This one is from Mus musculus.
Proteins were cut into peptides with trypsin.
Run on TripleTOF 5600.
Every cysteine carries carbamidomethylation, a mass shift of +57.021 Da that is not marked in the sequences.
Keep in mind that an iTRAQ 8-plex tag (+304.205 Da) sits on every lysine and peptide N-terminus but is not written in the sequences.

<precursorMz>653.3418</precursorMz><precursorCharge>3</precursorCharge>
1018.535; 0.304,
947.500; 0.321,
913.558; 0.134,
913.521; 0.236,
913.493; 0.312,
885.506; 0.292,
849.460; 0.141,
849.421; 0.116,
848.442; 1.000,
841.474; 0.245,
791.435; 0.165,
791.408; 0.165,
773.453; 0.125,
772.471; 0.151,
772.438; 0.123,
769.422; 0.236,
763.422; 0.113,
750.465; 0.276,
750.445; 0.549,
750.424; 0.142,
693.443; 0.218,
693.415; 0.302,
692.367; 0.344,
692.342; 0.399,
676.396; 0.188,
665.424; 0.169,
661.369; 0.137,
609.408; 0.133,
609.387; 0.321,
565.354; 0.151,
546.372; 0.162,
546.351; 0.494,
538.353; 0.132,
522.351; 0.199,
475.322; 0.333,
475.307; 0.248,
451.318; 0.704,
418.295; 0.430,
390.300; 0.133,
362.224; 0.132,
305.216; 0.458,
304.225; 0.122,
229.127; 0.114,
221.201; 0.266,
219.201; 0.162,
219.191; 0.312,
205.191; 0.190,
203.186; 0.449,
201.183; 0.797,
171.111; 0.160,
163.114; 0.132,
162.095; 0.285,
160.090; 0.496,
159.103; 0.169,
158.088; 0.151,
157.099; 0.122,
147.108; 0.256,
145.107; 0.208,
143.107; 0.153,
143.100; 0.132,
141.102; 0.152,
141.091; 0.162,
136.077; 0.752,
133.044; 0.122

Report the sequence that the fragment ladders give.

With m/z 653.3418 and charge 3+, the precursor has a neutral mass of 1957.004 Da.

Start at 19.018 (water plus a proton) and follow the y series from the C-terminus:
y1 451.318: +432.300 = K(+304.21)
y2 522.351: +71.033 = A
y3 609.387: +87.036 = S
y4 769.422: +160.035 = C(+57.02)
Between the last y ion and the whole peptide (MH+): 1188.59 = a gap (residues unknown)

b ladder as read from the N-terminus, with a proton (1.007) as the base:
b1 418.295: +417.288 = L/I with the terminal +304.21
b2 475.322: +57.027 = G
b3 546.351: +71.029 = A
b4 693.415: +147.064 = F
b5 750.445: +57.030 = G
b6 913.521: +163.076 = Y

From b 913.521, y 769.422 and the neutral mass: 276.08 = a gap that could be E + M(+15.99)

That gives LGAFGY(276.08 Da)CSAK; these steps do not settle the rest. Each L may be isoleucine.

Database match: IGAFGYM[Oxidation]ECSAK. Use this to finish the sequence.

The gap of 276.08 is M[Oxidation]E, calculated 276.078.
The peptide's calculated mass is 1956.990 Da.

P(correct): 90%
What each peak is:
136.08  imm(Y)
451.32  y1+
750.45  b5+
546.35  b3+
418.30  b1+
475.32  b2+
609.39  y3+
693.42  b4+
769.42  y4+
913.52  b6+
522.35  y2+
390.30  a1+
133.04  imm(C(cam))